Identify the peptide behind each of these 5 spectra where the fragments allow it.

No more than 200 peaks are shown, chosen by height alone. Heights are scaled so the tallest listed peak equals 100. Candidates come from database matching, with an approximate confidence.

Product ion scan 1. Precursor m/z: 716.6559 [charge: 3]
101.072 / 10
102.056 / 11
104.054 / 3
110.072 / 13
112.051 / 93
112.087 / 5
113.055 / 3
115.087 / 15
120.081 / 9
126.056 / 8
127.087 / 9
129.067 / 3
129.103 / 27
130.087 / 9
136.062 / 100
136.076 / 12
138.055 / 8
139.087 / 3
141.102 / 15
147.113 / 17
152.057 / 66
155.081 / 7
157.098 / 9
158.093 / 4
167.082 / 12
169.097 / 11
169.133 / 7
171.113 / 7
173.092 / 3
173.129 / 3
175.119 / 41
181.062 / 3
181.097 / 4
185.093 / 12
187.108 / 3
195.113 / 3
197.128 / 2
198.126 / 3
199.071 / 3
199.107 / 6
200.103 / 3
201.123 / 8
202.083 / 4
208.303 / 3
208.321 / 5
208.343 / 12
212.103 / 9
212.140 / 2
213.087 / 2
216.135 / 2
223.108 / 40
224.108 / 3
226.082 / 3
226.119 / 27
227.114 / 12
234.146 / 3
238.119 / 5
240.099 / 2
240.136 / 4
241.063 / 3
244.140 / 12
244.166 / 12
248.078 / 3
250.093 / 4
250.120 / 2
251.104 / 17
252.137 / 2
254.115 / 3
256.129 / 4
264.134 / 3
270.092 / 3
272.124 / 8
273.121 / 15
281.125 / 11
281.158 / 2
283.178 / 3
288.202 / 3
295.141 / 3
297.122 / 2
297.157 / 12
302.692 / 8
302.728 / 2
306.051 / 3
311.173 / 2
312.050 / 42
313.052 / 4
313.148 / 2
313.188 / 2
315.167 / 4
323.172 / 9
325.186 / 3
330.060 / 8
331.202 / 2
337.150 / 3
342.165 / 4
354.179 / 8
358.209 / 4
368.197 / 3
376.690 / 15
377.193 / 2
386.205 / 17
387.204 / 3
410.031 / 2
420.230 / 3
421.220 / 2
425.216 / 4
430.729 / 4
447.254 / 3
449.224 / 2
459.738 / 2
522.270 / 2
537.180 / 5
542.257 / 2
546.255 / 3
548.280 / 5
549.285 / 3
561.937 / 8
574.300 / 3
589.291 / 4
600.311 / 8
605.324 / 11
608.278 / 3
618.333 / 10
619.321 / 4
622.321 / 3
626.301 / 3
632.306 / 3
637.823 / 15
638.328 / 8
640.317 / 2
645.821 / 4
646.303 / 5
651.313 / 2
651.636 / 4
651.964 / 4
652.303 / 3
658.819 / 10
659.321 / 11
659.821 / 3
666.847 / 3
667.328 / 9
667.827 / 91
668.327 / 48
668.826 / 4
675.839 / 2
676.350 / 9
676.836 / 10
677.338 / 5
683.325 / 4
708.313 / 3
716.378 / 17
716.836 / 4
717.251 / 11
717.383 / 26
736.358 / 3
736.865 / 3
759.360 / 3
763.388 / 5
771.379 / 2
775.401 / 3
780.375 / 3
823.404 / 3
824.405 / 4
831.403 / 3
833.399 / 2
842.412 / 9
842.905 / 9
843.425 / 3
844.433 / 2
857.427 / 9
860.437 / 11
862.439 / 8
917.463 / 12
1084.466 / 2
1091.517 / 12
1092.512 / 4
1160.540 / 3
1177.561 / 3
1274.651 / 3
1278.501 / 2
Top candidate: SYESVTSS(ph)PNVGPSASASNVK
Conf.: 0.35
Not ruled out: SYES(ph)VTSSPNVGPSASASNVK (confidence 0.20); SYESVTS(ph)SPNVGPSASASNVK (confidence 0.15); SYESVT(ph)SSPNVGPSASASNVK (confidence 0.10)
Positional isomers that this scan does not fully resolve.
Interpreted peaks (best match): 223.11 = a2 | 129.10 = y1-H2O | 147.11 = y1 | 251.10 = b2 | 136.08 = imm Y | 917.46 = y10 | 659.32 = y7-NH3 | 102.06 = imm E | 605.32 = y6 | 860.44 = y9 | 676.35 = y7 | 130.09 = y1-NH3 | 763.39 = y8 | 430.73 = y9^2+ | 447.25 = y4

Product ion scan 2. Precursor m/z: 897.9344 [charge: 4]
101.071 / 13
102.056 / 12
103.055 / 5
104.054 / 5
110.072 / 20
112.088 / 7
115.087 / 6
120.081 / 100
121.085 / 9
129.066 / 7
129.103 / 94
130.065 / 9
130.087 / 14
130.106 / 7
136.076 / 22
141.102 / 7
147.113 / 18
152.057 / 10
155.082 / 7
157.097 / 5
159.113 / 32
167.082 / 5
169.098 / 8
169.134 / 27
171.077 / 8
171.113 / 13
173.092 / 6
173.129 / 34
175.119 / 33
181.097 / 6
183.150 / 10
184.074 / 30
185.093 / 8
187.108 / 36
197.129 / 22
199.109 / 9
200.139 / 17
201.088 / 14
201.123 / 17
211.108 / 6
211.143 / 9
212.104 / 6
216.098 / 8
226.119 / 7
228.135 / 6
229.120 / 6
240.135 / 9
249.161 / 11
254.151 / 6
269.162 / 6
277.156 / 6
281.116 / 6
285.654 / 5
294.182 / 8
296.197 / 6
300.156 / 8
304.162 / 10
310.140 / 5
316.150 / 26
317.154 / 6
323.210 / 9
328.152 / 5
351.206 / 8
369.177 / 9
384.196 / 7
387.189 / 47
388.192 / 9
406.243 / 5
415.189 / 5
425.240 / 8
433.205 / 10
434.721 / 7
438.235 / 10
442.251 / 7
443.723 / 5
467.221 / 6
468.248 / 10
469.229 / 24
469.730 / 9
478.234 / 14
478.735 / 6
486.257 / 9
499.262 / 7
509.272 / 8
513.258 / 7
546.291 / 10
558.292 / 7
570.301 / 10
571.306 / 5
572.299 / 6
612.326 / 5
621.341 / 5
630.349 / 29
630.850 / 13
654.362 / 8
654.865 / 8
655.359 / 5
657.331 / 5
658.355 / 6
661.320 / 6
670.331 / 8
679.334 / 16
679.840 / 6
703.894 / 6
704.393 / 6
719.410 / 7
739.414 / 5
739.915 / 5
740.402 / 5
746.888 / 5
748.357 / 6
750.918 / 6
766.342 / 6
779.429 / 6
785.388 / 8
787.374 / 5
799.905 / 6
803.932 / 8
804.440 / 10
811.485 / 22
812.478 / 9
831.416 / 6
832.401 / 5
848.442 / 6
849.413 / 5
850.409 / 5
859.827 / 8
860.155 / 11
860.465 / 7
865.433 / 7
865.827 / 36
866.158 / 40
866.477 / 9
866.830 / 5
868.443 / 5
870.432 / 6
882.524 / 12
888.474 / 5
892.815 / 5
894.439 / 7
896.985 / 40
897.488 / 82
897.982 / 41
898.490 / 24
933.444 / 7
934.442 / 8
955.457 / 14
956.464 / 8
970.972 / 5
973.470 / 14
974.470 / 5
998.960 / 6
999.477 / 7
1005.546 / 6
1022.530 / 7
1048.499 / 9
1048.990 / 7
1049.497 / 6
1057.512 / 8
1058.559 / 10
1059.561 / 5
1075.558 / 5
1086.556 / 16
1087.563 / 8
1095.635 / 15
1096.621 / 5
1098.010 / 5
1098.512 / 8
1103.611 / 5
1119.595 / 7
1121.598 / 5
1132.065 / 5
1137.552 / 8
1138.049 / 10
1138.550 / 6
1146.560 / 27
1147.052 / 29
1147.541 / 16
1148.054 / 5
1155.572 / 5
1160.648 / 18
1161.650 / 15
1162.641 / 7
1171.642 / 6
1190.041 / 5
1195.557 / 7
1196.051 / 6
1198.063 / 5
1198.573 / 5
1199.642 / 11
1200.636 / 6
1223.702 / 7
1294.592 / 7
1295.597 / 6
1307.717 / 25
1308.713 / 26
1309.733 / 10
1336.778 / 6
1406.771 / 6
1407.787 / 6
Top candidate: RDNIASQTSILPVVEEAAEGRSS(ph)TEQQVHNSR
Conf.: 0.40
Not ruled out: RDNIASQTSILPVVEEAAEGRS(ph)STEQQVHNSR (confidence 0.35); RDNIASQTSILPVVEEAAEGRSST(ph)EQQVHNSR (confidence 0.10)
Positional isomers that this scan does not fully resolve.
Interpreted peaks (best match): 175.12 = y1 | 1147.05 = y21-H3PO4^2+ M+1 | 1146.56 = y21-H3PO4^2+ | 110.07 = imm H | 1086.56 = b10 | 973.47 = b9 | 478.23 = b9-H2O^2+ | 955.46 = b9-H2O | 101.07 = imm Q | 102.06 = imm E | 1199.64 = b11 | 1058.56 = a10 | 804.44 = b15-NH3^2+ M+1 | 570.30 = b5 | 1048.50 = y19-H3PO4^2+ | 1087.56 = b10 M+1 | 1098.51 = y9 | 934.44 = y17-H3PO4^2+ | 785.39 = b7 | 803.93 = b15-NH3^2+ | 956.46 = b9-H2O M+1 | 384.20 = b7-H2O^2+ | 513.26 = y4 | 499.26 = b4 | 434.72 = y7^2+ | 1195.56 = y21^2+ | 112.09 = imm R-NH3 | 998.96 = y18-H3PO4^2+ | 1200.64 = b11 M+1 | 478.74 = b9-H2O^2+ M+1 | 1196.05 = y21^2+ M+1 | 1171.64 = a11 | 285.65 = b5^2+ | 1098.01 = y20-H3PO4^2+ | 657.33 = b6 | 739.92 = b14-NH3^2+ M+1 | 868.44 = y7 | 974.47 = b9 M+1 | 571.31 = b5 M+1 | 739.41 = b14-NH3^2+ | 612.33 = y5 | 443.72 = b8^2+ | 1059.56 = a10 M+1

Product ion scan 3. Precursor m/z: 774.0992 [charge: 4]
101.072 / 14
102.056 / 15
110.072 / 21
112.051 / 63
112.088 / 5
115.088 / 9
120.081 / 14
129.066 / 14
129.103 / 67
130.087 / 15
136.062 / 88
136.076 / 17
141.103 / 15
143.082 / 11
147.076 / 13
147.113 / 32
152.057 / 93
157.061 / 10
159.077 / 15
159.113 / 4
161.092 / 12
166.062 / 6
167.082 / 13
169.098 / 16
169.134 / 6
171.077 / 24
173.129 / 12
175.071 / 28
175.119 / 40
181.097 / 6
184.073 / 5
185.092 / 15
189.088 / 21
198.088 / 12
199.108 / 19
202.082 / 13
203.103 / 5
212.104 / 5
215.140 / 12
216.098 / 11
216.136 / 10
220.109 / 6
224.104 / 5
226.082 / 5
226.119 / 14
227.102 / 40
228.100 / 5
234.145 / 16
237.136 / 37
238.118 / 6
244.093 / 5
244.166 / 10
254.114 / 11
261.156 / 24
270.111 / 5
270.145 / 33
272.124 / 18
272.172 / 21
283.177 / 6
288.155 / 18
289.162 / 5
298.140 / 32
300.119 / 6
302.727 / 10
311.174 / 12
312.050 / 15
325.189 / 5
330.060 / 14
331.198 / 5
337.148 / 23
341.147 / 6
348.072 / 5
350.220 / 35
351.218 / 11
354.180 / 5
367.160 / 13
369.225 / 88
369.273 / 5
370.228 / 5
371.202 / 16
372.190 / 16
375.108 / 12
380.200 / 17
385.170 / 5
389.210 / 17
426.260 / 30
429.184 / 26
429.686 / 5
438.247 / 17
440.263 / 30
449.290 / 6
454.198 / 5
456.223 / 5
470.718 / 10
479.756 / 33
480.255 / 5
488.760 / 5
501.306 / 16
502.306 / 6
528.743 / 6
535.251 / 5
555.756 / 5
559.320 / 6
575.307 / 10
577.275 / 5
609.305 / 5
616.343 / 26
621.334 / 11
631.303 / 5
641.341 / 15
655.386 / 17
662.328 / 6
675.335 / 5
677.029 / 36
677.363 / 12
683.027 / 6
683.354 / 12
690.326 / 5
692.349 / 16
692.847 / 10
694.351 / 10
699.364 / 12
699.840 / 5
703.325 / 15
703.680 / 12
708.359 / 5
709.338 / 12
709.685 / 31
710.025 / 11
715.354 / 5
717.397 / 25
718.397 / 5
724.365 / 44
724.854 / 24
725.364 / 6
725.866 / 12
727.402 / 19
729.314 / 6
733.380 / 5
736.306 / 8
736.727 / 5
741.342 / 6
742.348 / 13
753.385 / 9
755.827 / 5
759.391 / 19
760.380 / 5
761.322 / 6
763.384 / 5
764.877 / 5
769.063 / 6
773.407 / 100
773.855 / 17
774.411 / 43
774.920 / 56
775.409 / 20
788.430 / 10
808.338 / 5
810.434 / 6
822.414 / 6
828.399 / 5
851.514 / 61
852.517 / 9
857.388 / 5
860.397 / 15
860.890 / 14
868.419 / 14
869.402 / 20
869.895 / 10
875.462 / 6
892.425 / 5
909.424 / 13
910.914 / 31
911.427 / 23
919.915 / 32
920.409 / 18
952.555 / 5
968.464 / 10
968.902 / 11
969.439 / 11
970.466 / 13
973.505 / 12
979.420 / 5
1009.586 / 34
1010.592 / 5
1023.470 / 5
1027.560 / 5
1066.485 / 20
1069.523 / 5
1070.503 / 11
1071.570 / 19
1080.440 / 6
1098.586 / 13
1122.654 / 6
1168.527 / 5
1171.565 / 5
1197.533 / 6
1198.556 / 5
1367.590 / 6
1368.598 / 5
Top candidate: VHLVGDS(ph)NSNSGSASPAPEASSSSATGGIQNK
Conf.: 0.25
Not ruled out: VHLVGDSNS(ph)NSGSASPAPEASSSSATGGIQNK (confidence 0.20); VHLVGDSNSNSGSAS(ph)PAPEASSSSATGGIQNK (confidence 0.15); VHLVGDSNSNS(ph)GSASPAPEASSSSATGGIQNK (confidence 0.10)
Positional isomers that this scan does not fully resolve.
Interpreted peaks (best match): 129.10 = y1-H2O | 237.14 = b2 | 350.22 = b3 | 147.11 = y1 | 616.34 = y6 | 717.40 = y7 | 261.16 = y2 | 110.07 = imm H | 389.21 = y3 | 371.20 = y3-H2O | 372.19 = y3-NH3 | 102.06 = imm E | 130.09 = y1-NH3 | 101.07 = imm Q | 311.17 = b6^2+ | 621.33 = b6 | 788.43 = y8 | 875.46 = y9 | 449.29 = b4 | 559.32 = y5 | 979.42 = b20^2+ | 718.40 = y7 M+1

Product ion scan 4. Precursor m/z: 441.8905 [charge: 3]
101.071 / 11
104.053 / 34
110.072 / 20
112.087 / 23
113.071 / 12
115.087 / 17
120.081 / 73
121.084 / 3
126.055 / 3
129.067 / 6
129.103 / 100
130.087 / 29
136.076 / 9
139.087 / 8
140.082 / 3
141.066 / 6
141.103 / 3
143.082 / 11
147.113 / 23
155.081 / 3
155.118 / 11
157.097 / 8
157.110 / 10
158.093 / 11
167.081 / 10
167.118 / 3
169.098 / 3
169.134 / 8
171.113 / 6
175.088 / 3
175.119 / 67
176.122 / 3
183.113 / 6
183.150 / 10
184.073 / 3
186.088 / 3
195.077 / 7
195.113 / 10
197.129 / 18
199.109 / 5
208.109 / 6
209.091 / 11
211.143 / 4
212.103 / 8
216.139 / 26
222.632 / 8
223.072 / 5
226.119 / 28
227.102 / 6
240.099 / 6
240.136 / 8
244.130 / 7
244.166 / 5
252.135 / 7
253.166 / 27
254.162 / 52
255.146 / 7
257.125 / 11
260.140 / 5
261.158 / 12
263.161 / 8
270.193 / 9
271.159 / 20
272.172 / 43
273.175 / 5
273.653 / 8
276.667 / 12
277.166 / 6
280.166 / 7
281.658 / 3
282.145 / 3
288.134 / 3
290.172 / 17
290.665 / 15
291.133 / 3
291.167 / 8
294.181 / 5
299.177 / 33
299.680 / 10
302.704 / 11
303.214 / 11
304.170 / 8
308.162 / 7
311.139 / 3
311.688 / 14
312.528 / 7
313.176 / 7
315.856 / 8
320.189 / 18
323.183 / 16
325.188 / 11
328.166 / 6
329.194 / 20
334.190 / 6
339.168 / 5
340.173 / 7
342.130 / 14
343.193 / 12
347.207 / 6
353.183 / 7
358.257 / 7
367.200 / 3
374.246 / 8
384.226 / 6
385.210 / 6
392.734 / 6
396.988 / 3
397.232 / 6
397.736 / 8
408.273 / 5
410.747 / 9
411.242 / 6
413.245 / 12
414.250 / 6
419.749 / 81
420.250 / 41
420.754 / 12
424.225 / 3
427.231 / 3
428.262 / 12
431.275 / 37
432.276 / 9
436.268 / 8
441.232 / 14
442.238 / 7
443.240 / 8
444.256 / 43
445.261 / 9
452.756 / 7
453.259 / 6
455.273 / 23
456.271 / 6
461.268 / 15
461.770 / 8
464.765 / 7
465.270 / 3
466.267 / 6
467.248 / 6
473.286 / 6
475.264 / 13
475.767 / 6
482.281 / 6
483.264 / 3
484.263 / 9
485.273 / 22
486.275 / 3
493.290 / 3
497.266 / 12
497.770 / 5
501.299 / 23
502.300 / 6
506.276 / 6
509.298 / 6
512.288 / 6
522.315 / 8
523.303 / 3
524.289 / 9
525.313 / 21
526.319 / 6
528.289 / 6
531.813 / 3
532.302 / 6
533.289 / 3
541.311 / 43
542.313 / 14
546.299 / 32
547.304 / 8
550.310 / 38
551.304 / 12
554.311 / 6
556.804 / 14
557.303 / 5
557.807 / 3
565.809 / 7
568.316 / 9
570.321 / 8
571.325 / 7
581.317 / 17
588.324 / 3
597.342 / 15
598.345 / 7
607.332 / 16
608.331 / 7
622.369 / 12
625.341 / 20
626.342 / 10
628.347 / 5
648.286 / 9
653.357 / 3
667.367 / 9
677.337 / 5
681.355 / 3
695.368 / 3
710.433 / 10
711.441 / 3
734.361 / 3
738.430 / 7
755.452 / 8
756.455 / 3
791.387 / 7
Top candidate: RKFS(ph)PSPPTAR
Conf.: 0.70
Not ruled out: RKFSPS(ph)PPTAR (confidence 0.20)
Positional isomers that this scan does not fully resolve.
Interpreted peaks (best match): 120.08 = imm F | 175.12 = y1 | 444.26 = y4 | 541.31 = y5 | 501.30 = b4-H3PO4 | 112.09 = imm R-NH3 | 329.19 = y3-H2O | 271.16 = y5^2+ | 542.31 = y5 M+1 | 343.19 = b6-H3PO4^2+ | 158.09 = y1-NH3 | 157.11 = y1-H2O | 524.29 = y5-NH3 | 445.26 = y4 M+1 | 222.63 = y4^2+ | 502.30 = b4-H3PO4 M+1 | 347.21 = y3 | 628.35 = y6 | 121.08 = imm F M+1 | 523.30 = y5-H2O | 176.12 = y1 M+1 | 427.23 = y4-NH3 | 291.13 = b4-H2O^2+

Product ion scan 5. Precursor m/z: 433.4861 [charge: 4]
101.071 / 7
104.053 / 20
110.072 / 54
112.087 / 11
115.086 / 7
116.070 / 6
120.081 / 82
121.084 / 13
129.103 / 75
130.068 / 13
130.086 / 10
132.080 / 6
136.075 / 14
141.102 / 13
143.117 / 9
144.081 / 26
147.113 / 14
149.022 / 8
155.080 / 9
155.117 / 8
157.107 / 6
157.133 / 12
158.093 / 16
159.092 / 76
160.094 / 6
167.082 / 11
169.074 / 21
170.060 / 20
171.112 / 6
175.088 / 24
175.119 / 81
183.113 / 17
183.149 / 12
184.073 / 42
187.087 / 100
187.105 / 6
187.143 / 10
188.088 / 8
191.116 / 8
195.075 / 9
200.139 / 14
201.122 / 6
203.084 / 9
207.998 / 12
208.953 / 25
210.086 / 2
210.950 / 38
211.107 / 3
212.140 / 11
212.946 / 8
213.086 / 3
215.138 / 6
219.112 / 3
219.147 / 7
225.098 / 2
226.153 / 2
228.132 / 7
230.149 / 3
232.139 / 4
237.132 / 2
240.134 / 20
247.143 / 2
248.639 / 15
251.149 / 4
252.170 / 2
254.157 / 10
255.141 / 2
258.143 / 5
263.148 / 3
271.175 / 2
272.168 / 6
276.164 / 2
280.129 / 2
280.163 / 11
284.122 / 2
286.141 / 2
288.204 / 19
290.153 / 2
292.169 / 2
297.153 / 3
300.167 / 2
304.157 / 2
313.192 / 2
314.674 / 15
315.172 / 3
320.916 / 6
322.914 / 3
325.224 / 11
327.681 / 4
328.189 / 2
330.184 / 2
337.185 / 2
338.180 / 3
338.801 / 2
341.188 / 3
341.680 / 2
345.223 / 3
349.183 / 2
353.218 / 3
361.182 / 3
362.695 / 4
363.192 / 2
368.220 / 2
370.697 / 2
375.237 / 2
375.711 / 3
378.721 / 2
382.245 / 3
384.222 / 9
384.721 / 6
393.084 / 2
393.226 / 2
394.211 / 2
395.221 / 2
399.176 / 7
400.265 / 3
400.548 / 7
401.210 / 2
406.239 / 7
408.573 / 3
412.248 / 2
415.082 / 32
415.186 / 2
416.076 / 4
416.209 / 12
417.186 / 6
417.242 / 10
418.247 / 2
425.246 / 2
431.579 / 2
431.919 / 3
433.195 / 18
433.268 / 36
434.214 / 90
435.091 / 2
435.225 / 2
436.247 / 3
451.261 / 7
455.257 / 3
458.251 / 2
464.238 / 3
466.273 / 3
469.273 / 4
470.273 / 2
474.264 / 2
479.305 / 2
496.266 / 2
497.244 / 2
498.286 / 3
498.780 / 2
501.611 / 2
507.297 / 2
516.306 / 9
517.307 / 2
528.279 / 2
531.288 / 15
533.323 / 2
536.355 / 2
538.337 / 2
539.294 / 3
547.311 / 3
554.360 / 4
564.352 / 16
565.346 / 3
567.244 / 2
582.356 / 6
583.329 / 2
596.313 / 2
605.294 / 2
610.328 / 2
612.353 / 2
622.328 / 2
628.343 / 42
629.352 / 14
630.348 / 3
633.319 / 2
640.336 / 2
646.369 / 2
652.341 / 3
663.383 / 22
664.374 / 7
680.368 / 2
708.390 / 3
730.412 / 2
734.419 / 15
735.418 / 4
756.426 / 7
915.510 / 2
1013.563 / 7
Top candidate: LNIS(ph)PIEKKPGLADR
Conf.: 0.90
Interpreted peaks: 175.12 = y1 | 628.34 = y6 | 158.09 = y1-NH3 | 314.67 = y6^2+ | 531.29 = y5 | 200.14 = a2 | 629.35 = y6 M+1 | 112.09 = imm R-NH3 | 1013.56 = y9 | 228.13 = b2 | 756.43 = y7 | 157.11 = y1-H2O | 361.18 = y3 | 498.29 = y9-H2O^2+ | 211.11 = b2-NH3 | 464.24 = y12^3+ | 408.57 = y11^3+ | 474.26 = y4 | 610.33 = y6-H2O | 507.30 = y9^2+ | 498.78 = y9-NH3^2+ | 378.72 = y7^2+ | 612.35 = y11^2+

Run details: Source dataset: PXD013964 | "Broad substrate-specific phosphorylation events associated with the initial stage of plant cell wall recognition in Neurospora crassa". Sample: Neurospora crassa. Proteins were cut into peptides with trypsin. Instrument of acquisition: Q Exactive.